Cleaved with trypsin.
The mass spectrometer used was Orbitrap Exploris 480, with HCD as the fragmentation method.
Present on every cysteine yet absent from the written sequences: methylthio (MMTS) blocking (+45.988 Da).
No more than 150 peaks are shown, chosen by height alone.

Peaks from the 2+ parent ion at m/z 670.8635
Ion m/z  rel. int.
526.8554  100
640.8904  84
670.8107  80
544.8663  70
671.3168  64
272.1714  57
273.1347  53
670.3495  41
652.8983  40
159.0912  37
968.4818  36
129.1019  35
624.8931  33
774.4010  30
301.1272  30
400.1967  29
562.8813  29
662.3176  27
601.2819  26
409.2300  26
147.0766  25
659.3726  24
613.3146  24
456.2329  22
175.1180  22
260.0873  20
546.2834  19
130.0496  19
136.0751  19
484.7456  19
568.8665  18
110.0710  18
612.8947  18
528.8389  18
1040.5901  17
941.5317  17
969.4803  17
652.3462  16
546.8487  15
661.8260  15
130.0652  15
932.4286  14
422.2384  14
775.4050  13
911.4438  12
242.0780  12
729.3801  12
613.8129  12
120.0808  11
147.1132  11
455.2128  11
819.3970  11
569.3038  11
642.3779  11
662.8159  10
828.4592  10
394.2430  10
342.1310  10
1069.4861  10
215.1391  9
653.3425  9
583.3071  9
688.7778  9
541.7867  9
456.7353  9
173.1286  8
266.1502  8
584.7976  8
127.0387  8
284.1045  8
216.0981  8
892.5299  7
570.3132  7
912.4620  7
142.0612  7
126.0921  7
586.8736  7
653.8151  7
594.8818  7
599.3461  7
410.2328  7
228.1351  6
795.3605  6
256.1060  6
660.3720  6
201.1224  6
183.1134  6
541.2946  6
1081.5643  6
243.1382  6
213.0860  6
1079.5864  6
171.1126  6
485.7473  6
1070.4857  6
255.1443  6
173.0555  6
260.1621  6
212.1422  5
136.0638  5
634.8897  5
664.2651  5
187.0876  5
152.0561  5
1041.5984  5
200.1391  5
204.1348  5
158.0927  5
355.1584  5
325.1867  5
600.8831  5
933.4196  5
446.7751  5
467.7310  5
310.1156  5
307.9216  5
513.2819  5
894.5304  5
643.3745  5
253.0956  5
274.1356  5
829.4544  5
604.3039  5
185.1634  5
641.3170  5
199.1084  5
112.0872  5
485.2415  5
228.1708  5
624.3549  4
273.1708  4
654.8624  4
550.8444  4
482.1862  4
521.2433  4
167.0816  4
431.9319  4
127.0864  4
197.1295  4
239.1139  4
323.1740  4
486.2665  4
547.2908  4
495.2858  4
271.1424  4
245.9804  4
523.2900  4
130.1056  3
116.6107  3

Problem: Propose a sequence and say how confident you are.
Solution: NWVIVKPDEIQ, 99%

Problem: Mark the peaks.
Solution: 130.05 (y1-17) | 147.08 (y1) | 159.09 (immonium W) | 243.14 (y2-17) | 260.16 (y2) | 273.13 (a2) | 274.14 (a2+i) | 284.10 (b2-17) | 301.13 (b2) | 400.20 (b3) | 513.28 (b4) | 541.29 (b9^2) | 601.28 (y5) | 729.38 (y6) | 828.46 (y7) | 941.53 (y8) | 1040.59 (y9) | 1041.60 (y9+i) | 1081.56 (b9)